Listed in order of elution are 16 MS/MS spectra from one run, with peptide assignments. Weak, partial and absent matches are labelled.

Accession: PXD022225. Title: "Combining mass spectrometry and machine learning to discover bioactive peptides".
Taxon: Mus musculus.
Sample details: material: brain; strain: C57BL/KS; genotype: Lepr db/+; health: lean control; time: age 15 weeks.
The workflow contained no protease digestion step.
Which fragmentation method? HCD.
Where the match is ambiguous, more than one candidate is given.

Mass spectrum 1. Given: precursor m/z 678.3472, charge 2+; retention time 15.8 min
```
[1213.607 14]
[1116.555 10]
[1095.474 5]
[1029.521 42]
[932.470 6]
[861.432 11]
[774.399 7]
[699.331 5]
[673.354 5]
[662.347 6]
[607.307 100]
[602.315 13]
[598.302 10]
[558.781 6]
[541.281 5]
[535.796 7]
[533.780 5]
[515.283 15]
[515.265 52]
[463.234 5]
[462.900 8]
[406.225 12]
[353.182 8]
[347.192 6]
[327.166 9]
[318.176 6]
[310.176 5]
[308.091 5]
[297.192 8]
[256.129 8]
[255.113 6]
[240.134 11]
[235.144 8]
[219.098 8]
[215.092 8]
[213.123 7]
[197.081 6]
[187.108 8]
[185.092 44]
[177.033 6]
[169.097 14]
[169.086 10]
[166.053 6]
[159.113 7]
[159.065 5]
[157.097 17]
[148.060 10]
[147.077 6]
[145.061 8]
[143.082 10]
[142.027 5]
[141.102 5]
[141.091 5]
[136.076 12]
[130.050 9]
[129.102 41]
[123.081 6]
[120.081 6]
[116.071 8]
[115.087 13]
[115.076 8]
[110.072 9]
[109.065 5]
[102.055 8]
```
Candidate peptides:
* AAPSPASTASPAKAE (near certain, 99%)
Peak annotations: y_13++ (607.307), y_11++ (515.265), internal PS (185.092), y_11+ (1029.521), internal PS-CO (157.097), y_5+ (515.283), internal AP (169.097), y_13+ (1213.607), y_6+ (602.315), a_2+ (115.087), y_9+ (861.432), b_3+ (240.134), y_1+ (148.060), y_13-H2O++ (598.302), b_2+ (143.082), y_12+ (1116.555), b_4+ (327.166), y_1-H2O+ (130.050), imm E (102.055), internal APSP (353.182), internal PAK (297.192), y_2+ (219.098), internal APS (256.129), y_8+ (774.399), y_3+ (347.192), y_10+ (932.470), y_12++ (558.781), y_7+ (673.354), internal AP-CO (141.102)

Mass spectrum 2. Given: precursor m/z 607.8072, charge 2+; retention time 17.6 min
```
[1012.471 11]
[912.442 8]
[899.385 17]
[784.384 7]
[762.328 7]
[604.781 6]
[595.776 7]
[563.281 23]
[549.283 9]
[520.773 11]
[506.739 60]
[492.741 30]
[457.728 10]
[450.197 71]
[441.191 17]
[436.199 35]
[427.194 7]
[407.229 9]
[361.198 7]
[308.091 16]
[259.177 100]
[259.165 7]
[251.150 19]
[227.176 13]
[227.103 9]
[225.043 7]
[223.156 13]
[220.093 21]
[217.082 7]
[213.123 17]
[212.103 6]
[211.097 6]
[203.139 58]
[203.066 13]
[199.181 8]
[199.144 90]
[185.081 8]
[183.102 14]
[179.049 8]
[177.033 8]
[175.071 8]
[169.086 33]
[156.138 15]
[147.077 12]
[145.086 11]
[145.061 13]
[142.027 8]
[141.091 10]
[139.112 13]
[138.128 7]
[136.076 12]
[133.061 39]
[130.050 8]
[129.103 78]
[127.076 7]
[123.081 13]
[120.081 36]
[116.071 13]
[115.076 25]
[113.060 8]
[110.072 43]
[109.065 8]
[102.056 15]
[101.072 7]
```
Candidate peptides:
* SSKQDESHLLA (near certain, 99%)
Peak annotations: b_8++ (450.197), b_9++ (506.739), y_2+ (203.139), imm H (110.072), b_10++ (563.281), b_8+ (899.385), b_8-H2O++ (441.191), imm E (102.056), a_2+ (147.077), y_9++ (520.773), b_9+ (1012.471), b_2+ (175.071), y_8+ (912.442), b_7+ (762.328), imm Q (101.072), y_7+ (784.384)

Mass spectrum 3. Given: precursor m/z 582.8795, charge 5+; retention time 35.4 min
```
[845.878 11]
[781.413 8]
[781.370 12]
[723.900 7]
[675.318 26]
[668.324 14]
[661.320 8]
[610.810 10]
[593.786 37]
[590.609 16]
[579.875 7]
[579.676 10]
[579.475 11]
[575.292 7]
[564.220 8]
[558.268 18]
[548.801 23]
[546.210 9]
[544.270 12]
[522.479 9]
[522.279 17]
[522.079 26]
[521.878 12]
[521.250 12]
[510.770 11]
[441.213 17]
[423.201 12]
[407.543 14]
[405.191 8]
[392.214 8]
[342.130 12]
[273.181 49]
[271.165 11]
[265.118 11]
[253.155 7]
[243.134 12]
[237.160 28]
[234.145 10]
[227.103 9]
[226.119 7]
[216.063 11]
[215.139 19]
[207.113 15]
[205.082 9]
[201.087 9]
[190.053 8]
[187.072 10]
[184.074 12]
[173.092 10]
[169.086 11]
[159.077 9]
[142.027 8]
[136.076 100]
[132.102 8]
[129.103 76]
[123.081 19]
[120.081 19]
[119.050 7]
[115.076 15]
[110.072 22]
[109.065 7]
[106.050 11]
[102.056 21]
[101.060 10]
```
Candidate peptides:
* YEERLTWHAYPEDAENKEKESAKS (very likely, 90%)
Peak annotations: imm Y (136.076), b_9++ (593.786), b_10++ (675.318), imm H (110.072), imm E (102.056), b_8++ (558.268), y_12++ (668.324), y_11+++ (407.543), y_14++ (781.370), internal PED (342.130), y_1+ (106.050), y_9++ (510.770), b_13++ (845.878), precursor-NH3^5 (579.475), a_2+ (265.118), y_11++ (610.810), y_2+ (234.145), precursor-NH3^5 isotope (579.676), y_4+ (392.214), y_10++ (575.292), precursor-NH3^5 2nd isotope (579.875)

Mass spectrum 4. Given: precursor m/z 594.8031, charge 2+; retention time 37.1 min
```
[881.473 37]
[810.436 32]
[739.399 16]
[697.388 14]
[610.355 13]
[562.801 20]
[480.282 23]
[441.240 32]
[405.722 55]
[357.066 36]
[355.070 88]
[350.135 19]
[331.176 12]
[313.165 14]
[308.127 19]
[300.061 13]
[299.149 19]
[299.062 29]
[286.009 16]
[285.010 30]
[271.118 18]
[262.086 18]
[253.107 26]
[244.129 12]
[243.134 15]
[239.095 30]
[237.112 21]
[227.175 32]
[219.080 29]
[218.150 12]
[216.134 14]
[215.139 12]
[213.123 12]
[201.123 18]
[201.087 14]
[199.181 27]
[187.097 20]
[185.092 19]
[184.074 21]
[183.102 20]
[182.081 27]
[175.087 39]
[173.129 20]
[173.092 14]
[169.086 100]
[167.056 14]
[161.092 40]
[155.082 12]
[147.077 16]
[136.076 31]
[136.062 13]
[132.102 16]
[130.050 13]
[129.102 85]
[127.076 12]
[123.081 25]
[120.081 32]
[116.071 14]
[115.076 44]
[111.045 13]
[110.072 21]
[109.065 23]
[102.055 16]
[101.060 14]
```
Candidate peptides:
* [Acetyl]-AASKPIEAAM[Oxidation]AA (near certain, 99%)
Peak annotations: b_8++ (405.722), y_2+ (161.092), b_9+ (881.473), b_9++ (441.240), b_8+ (810.436), precursor-CH4SO++ (562.801), y_3+ (308.127), b_2+ (185.092), imm E (102.055), b_7+ (739.399), b_6+ (610.355), a_3+ (244.129)

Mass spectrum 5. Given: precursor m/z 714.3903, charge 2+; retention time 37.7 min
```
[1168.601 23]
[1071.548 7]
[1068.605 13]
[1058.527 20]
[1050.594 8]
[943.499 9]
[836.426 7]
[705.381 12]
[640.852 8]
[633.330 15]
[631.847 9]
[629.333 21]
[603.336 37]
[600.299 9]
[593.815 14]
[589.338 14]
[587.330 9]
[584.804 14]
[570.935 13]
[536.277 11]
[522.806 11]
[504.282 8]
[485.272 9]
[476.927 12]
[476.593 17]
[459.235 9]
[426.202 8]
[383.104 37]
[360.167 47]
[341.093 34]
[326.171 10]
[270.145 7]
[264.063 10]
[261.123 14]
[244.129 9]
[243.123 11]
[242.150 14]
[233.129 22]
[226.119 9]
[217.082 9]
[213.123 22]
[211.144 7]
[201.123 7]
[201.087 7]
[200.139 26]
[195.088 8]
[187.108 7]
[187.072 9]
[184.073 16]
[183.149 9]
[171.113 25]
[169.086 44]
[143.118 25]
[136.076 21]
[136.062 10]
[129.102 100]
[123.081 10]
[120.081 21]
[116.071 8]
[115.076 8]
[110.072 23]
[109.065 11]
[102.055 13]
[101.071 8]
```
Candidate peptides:
* GLAKDDQLKVHGF (near certain, 99%)
Peak annotations: y_3+ (360.167), b_11++ (603.336), b_2+ (171.113), a_2+ (143.118), imm H (110.072), y_10-H2O+ (1168.601), y_11++ (629.333), imm F (120.081), y_9+ (1058.527), y_10-H2O++ (584.804), b_3+ (242.150), y_10++ (593.815), b_10+ (1068.605), precursor-H2O++ (705.381), y_4+ (459.235), y_8+ (943.499), y_5+ (587.330), b_6+ (600.299), b_5+ (485.272), b_12++ (631.847), imm Q (101.071), b_10-H2O+ (1050.594)

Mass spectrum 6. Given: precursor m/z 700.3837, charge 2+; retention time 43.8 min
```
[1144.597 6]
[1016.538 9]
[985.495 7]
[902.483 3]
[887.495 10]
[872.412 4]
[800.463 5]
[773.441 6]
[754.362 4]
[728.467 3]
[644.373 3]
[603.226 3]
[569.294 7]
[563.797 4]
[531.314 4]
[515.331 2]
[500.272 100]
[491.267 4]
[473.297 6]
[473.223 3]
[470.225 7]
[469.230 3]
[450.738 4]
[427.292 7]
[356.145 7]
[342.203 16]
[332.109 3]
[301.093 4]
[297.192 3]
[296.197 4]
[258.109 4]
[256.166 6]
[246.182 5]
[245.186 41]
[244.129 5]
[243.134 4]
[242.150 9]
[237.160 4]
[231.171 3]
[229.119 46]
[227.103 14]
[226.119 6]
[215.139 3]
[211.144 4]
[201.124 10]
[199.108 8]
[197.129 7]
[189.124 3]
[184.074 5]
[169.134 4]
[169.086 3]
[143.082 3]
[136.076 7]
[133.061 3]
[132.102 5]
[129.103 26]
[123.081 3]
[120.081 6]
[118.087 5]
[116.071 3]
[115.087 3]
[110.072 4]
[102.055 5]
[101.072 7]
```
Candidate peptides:
* AAIQESGVERQVL (very likely, 90%)
Peak annotations: y_3-NH3+ (342.203), y_8+ (887.495), y_9+ (1016.538), imm Q (101.072), b_3+ (256.166), y_10+ (1144.597), y_1+ (132.102), imm E (102.055), y_7+ (800.463), y_10-H2O++ (563.797), y_2+ (231.171), b_2+ (143.082), a_2+ (115.087), y_5+ (644.373), y_4+ (515.331)

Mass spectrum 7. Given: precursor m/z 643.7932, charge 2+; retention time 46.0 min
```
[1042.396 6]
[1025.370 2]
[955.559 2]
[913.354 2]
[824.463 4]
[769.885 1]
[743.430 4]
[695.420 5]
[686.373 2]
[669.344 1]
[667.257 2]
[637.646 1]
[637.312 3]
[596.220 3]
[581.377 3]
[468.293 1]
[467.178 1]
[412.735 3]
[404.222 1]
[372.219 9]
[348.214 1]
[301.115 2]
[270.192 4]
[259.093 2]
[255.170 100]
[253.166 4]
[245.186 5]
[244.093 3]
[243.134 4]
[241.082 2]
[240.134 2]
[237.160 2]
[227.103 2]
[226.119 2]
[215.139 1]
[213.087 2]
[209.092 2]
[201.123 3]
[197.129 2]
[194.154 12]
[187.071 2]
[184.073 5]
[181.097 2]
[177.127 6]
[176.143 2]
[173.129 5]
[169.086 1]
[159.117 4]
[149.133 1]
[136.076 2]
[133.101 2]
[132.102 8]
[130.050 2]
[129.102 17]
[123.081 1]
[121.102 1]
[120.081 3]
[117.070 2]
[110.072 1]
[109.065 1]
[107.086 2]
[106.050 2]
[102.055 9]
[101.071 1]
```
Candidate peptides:
* EPEEEANGGEIL (very likely, 90%)
Peak annotations: a_1+ (102.055), y_1+ (132.102), b_10+ (1042.396), y_2+ (245.186), b_5-H2O+ (596.220), b_2-H2O+ (209.092), b_2+ (227.103), b_10-NH3+ (1025.370), b_9+ (913.354), b_6-H2O+ (667.257), b_4-H2O+ (467.178)

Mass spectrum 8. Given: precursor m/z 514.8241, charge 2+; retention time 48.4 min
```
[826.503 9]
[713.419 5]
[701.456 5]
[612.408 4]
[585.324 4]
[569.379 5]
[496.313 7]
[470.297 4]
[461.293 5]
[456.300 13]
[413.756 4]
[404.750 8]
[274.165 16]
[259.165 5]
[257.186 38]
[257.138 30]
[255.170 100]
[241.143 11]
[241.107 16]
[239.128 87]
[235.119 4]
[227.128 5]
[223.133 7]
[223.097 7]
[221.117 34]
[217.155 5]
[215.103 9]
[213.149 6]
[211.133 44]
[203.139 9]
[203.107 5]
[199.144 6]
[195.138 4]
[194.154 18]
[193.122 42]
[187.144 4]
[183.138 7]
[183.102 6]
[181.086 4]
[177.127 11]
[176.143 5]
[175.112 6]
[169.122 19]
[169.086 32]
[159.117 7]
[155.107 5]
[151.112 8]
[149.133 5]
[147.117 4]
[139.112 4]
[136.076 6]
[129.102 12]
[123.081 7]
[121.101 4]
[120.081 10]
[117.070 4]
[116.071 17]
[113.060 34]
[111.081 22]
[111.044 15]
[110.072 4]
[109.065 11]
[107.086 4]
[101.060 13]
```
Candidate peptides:
* [Acetyl]-ATLKEKLIA (very likely, 90%)
Peak annotations: b_7+ (826.503), b_2+ (215.103), y_2+ (203.139), b_7-H2O++ (404.750), y_6+ (701.456), b_8-H2O++ (461.293), b_6+ (713.419), b_7++ (413.756), b_5+ (585.324), b_8++ (470.297)

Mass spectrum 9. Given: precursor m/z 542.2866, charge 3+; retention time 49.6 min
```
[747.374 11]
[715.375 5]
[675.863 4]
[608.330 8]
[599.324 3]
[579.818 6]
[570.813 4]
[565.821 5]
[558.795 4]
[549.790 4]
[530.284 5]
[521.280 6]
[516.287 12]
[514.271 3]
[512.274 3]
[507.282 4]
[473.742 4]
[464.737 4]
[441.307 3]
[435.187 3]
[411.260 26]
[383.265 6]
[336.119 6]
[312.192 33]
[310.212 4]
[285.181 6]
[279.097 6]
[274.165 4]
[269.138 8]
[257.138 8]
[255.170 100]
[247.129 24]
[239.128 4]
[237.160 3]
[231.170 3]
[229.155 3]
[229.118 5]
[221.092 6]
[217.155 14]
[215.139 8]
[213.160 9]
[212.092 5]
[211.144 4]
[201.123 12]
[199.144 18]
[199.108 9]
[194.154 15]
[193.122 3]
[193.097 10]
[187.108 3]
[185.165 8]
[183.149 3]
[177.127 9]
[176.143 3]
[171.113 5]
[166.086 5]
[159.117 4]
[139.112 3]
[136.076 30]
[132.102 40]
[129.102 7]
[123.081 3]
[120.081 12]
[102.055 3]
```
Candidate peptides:
* ELRKGM[Oxidation]NTLVGYDL (very likely, 90%)
Peak annotations: y_1+ (132.102), imm Y (136.076), y_2+ (247.129), b_13++ (747.374), b_11++ (608.330), a_2+ (215.139), b_9-H2O++ (521.280), b_10++ (579.818), internal GYD (336.119), b_9++ (530.284), y_2-H2O+ (229.118), b_10-H2O++ (570.813), b_8-H2O++ (464.737), b_8++ (473.742), a_1+ (102.055), internal VGYD (435.187), b_11-H2O++ (599.324)

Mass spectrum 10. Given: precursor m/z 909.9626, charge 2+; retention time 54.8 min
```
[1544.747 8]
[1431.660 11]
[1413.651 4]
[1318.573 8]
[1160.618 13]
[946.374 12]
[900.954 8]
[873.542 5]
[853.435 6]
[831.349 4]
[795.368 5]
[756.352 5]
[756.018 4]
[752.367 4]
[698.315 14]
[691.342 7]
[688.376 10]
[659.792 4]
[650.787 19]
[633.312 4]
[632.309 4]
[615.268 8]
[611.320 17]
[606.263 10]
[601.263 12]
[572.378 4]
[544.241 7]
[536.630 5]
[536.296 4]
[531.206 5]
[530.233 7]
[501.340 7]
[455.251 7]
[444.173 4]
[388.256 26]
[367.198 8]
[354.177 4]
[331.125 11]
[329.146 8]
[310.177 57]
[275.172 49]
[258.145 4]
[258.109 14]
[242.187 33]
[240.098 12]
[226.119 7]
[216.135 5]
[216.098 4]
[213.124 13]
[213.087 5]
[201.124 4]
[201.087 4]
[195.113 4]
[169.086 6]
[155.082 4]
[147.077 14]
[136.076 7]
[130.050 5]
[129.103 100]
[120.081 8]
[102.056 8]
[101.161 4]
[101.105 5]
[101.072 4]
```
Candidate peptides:
* [Acetyl]-ASGADSKGDDLSTAILKQ (near certain, 99%)
Peak annotations: y_2+ (275.172), internal LK (242.187), y_3+ (388.256), b_14-H2O++ (650.787), b_8-H2O+ (698.315), y_1+ (147.077), b_3+ (258.109), y_11+ (1160.618), b_10+ (946.374), b_3-H2O+ (240.098), b_15+ (1431.660), internal SGAD (331.125), y_13++ (688.376), precursor-H2O++ (900.954), b_16+ (1544.747), b_14+ (1318.573), b_13-H2O++ (615.268), b_4+ (329.146), b_11++ (530.233), y_4+ (501.340), y_17++ (853.435), y_1-NH3+ (130.050), internal SK (216.135), b_6+ (531.206), y_8+ (873.542), b_2+ (201.087), y_2-NH3+ (258.145), internal SGA (216.098), b_9+ (831.349), imm Q (101.072), b_5+ (444.173), internal LS (201.124), b_14++ (659.792), b_15-H2O+ (1413.651), y_5+ (572.378)

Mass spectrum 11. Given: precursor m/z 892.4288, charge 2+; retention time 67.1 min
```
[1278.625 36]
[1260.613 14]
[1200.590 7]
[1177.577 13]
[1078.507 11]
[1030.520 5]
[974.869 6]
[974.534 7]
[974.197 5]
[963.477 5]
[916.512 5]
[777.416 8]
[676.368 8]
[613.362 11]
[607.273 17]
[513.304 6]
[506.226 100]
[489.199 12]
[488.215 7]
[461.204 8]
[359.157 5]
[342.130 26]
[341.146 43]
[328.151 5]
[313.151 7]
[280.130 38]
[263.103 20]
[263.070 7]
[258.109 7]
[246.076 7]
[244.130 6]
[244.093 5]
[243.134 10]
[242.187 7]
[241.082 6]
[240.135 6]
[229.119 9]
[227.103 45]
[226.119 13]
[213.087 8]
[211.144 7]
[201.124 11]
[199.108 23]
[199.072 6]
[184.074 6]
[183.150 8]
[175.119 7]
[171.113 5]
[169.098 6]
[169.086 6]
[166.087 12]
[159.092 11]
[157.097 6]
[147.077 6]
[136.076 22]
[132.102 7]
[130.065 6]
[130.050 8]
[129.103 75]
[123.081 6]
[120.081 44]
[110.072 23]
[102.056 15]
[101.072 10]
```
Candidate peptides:
* GVLKDYTGEDVTPENF (near certain, 99%)
Peak annotations: y_4+ (506.226), a_2+ (129.103), internal PE (227.103), imm F (120.081), internal PEN (341.146), y_2+ (280.130), b_12+ (1278.625), internal TP (199.108), imm Y (136.076), y_2-NH3+ (263.103), y_5+ (607.273), imm E (102.056), b_12-H2O+ (1260.613), b_11+ (1177.577), y_1+ (166.087), y_4-NH3+ (489.199), internal VT (201.124), b_10+ (1078.507), b_7+ (777.416), b_6+ (676.368), y_4-H2O+ (488.215), a_3+ (242.187), internal KD (244.130), b_2+ (157.097), b_5+ (513.304), b_9+ (963.477), internal EN (244.093), internal TPE (328.151), internal TP-CO (171.113)

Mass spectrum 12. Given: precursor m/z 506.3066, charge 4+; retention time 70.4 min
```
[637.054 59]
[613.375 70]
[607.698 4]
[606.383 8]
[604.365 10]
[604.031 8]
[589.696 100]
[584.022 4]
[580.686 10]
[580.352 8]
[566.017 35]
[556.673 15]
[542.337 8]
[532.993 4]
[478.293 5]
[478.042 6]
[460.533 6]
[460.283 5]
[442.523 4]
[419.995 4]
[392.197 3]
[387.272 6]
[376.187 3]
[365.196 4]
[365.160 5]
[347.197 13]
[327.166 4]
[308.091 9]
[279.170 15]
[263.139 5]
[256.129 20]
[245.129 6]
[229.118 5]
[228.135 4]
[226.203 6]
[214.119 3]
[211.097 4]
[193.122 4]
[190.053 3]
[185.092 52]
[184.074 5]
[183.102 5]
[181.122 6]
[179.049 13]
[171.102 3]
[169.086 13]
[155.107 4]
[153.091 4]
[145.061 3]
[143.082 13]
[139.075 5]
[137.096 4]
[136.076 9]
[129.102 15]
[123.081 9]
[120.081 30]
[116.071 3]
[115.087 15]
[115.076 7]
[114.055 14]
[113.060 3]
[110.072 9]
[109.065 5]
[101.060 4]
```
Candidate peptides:
* [Acetyl]-AAAAASRAVGAKLGLREIRV (very likely, 90%)
Peak annotations: y_17+++ (589.696), y_18+++ (613.375), y_19+++ (637.054), b_2+ (185.092), y_16+++ (566.017), b_3+ (256.129), internal AA-CO (115.087), b_1+ (114.055), internal AA (143.082), y_11++ (606.383), y_15+++ (542.337), y_18++++ isotope (460.533), y_3+ (387.272), y_19++++ (478.042), y_19++++ isotope (478.293), y_18++++ (460.283), y_17++++ (442.523), a_3+ (228.135), b_4+ (327.166), internal AAA (214.119)

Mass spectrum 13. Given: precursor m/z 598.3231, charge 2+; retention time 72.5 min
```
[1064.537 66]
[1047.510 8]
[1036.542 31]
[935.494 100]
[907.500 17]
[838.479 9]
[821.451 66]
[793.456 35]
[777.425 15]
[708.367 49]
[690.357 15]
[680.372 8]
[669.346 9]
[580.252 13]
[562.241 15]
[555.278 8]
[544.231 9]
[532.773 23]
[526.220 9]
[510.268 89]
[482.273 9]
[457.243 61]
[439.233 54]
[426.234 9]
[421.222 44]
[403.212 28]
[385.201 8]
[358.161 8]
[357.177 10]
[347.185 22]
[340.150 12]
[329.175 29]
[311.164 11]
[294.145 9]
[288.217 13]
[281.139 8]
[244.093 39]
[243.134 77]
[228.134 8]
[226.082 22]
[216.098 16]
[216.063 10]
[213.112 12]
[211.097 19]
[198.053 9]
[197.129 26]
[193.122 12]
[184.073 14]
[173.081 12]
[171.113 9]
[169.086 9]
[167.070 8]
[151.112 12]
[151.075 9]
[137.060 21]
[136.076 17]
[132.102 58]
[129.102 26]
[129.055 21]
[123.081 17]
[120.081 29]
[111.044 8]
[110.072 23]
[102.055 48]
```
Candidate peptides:
* [Gln->pyro-Glu]-QELRPTLNEL (near certain, 99%)
Peak annotations: b_8+ (935.494), b_4+ (510.268), y_2-H2O+ (243.134), b_9+ (1064.537), b_7+ (821.451), y_1+ (132.102), b_6+ (708.367), imm E (102.055), a_7+ (793.456), a_9+ (1036.542), b_9++ (532.773), a_8+ (907.500), b_6-H2O+ (690.357), y_3-H2O+ (357.177), a_4+ (482.273), y_6-NH3+ (669.346), internal PTLN (426.234), b_9-NH3+ (1047.510), internal PTLNE (555.278), y_3-NH3+ (358.161), a_6+ (680.372)

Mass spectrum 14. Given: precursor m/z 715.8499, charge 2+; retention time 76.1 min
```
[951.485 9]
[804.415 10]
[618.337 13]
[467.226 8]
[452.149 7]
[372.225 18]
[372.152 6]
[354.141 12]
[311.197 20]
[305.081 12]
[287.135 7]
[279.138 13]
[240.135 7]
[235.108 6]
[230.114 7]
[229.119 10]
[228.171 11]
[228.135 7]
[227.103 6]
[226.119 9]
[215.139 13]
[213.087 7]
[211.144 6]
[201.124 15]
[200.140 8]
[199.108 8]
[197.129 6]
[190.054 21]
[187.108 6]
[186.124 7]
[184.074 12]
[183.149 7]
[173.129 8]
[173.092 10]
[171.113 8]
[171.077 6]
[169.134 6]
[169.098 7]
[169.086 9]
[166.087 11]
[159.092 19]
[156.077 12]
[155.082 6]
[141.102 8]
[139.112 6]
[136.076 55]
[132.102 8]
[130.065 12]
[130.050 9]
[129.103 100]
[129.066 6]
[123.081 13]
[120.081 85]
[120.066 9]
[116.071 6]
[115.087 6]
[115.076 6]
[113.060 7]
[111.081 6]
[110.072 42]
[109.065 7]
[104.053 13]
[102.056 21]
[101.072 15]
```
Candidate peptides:
* QRYAVWFGGSM[Oxidation]L (likely, 70%)
Peak annotations: imm F (120.081), imm Y (136.076), imm W (159.092), a_1+ (101.072), b_5+ (618.337), y_2-CH4SO+ (215.139), y_2+ (279.138), imm M (104.053), b_6+ (804.415), b_7+ (951.485), y_1+ (132.102)

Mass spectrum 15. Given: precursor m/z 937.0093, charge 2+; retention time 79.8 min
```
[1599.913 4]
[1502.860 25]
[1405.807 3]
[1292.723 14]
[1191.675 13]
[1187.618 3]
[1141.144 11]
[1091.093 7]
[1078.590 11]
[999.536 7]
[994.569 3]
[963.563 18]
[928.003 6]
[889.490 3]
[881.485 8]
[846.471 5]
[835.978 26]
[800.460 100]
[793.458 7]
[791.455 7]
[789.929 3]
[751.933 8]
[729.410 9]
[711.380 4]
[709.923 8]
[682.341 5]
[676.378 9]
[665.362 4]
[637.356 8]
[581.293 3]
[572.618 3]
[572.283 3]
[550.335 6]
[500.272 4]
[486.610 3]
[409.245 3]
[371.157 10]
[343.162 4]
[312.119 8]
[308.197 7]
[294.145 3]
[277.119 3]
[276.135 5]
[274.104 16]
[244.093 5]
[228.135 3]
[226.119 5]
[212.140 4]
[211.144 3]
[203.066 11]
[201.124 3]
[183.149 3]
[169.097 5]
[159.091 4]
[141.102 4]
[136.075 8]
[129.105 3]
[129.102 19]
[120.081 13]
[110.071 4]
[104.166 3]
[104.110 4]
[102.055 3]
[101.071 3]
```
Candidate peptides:
* SDAPPLTLDGIKDRVLY (near certain, 99%)
Peak annotations: y_14++ (800.460), y_15++ (835.978), y_13+ (1502.860), y_8+ (963.563), b_3+ (274.104), y_11+ (1292.723), y_10+ (1191.675), b_2+ (203.066), y_9+ (1078.590), b_4+ (371.157), imm Y (136.075), internal PPLTLD (637.356), y_13++ (751.933), internal PPL (308.197), y_6+ (793.458), y_14-H2O++ (791.455), y_4+ (550.335), precursor-H2O++ (928.003), b_16++ (846.471), internal AP (169.097), b_7+ (682.341), internal AP-CO (141.102), y_5+ (665.362), a_4+ (343.162), y_14+ (1599.913), b_15++ (789.929), internal PPLT (409.245), internal PL-CO (183.149), b_6+ (581.293), y_12+ (1405.807), internal PL (211.144)

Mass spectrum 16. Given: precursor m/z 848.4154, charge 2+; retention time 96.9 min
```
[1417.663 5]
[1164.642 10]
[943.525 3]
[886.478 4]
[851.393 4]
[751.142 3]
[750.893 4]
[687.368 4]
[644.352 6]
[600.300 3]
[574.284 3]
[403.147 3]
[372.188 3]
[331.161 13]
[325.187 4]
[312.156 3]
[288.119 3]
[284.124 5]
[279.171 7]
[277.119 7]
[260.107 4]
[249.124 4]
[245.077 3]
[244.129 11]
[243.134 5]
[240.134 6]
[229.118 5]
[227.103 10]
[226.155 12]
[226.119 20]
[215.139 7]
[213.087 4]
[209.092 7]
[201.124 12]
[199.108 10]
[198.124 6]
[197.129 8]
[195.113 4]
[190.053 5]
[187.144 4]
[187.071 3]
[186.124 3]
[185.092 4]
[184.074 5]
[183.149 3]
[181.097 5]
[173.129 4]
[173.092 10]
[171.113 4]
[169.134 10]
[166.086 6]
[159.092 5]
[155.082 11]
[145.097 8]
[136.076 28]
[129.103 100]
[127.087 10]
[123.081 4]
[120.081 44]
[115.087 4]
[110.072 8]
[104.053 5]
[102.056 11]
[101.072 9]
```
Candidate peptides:
* TADDEPLGRVSFELF (very likely, 90%)
Peak annotations: imm F (120.081), b_2-H2O+ (155.082), imm E (102.056), y_10+ (1164.642), b_2+ (173.092), a_2+ (145.097), y_2+ (279.171), y_1+ (166.086), b_13+ (1417.663), b_3+ (288.119), b_4+ (403.147)